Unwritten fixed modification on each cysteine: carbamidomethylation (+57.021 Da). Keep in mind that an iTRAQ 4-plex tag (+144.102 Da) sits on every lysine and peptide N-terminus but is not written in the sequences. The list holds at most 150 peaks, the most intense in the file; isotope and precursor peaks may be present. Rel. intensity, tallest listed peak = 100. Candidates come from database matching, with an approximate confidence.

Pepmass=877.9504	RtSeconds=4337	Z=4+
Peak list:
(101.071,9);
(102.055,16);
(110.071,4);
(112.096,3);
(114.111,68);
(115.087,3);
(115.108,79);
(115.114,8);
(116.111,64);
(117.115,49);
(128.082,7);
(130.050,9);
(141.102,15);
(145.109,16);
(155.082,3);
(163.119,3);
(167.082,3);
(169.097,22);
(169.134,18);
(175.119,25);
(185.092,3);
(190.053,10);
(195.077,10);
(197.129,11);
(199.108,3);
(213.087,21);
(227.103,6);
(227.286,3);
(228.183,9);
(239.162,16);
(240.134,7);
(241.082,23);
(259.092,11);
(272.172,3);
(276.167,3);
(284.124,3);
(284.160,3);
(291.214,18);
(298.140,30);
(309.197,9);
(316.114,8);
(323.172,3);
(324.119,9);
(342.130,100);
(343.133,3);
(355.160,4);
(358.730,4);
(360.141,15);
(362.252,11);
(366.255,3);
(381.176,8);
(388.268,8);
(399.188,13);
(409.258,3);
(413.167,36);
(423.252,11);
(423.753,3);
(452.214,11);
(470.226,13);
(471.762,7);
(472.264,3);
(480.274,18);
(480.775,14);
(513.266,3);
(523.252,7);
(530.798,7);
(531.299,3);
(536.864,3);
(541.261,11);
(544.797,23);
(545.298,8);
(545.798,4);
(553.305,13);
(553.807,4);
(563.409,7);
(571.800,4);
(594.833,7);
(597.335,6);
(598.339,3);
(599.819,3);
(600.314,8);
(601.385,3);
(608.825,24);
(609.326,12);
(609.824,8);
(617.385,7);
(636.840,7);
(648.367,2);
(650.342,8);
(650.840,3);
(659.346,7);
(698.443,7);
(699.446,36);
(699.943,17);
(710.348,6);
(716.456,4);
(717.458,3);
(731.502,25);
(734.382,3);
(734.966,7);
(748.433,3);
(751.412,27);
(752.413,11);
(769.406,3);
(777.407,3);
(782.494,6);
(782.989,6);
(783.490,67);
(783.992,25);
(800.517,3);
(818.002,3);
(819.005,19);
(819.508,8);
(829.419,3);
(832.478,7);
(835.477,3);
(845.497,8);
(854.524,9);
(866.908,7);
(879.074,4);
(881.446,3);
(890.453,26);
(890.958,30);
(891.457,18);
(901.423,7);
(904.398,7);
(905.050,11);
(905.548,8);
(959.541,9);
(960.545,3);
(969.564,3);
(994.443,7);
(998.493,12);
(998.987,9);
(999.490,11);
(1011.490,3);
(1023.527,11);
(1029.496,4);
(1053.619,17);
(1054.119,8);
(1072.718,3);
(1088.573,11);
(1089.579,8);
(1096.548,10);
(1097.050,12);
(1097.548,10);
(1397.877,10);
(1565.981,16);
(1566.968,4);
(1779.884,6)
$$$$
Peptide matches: {"AKEVENEQTPVSEPEEEKGSQPGPPVER": "90%"}
PTMs: only the fixed ones
Formula: C141[13C]9H242N39[15N]3O54
Error: +0.9 ppm
Intensity explained: 45%
Cleavages seen: 15 of 27
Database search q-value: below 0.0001
Source protein: Band 4.1-like protein 2 (Epb41l2, O70318)
Position in protein: 27-54
Species: Mus musculus
Precursor neutral mass: 3507.772 Da
Order taken from the database: A1-E3, P10-V11, S12-E13, P14-E15, G19-Q21, P22-G23, P24-E27
Peak assignments:
  175.119 y1
  597.335 y5
  751.412 y7
  1023.527 y10
  648.367 y11(2+)
  777.407 y13(2+)
  1779.884 y15
  890.453 y15(2+)
  998.493 y17(2+)
  1096.548 y19(2+)
  617.385 b3
  309.197 b3(2+)
  716.456 b4
  358.730 b4(2+)
  845.497 b5
  423.252 b5(2+)
  959.541 b6
  480.274 b6(2+)
  1088.573 b7
  544.797 b7(2+)
  608.825 b8(2+)
  659.346 b9(2+)
  829.419 b18(3+)
  734.382 y7-NH3
  881.446 y15-H2O(2+)
  698.443 b4-H2O
  471.762 b6-NH3(2+)
  599.819 b8-H2O(2+)
  600.314 b8-NH3(2+)
  650.342 b9-H2O(2+)
  284.160 int(PVS)
  101.071 Imm-Q
  102.055 Imm-E
  145.109 intact tag
  114.111 tag reporter
  115.108 tag reporter
  115.114 tag reporter
  116.111 tag reporter
  117.115 tag reporter
  423.753 b5(2+)+i
  472.264 b6-NH3(2+)+i
  480.775 b6(2+)+i
  545.298 b7(2+)+i
  545.798 b7(2+)+2i
  598.339 y5+i
  609.326 b8(2+)+i
  609.824 b8(2+)+2i
  650.840 b9-H2O(2+)+i
  717.458 b4+i
  752.413 y7+i
  890.958 y15(2+)+i
  891.457 y15(2+)+2i
  960.545 b6+i
  998.987 y17(2+)+i
  999.490 y17(2+)+2i
  1089.579 b7+i
  1097.050 y19(2+)+i
  1097.548 y19(2+)+2i

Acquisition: The material is from Mus musculus. Recorded for this sample: material: primary astrocytes; extract: singly phosphorylated peptides; fraction: 2. The peptides come from proteins digested with trypsin. Mass spectrometer used: Q Exactive.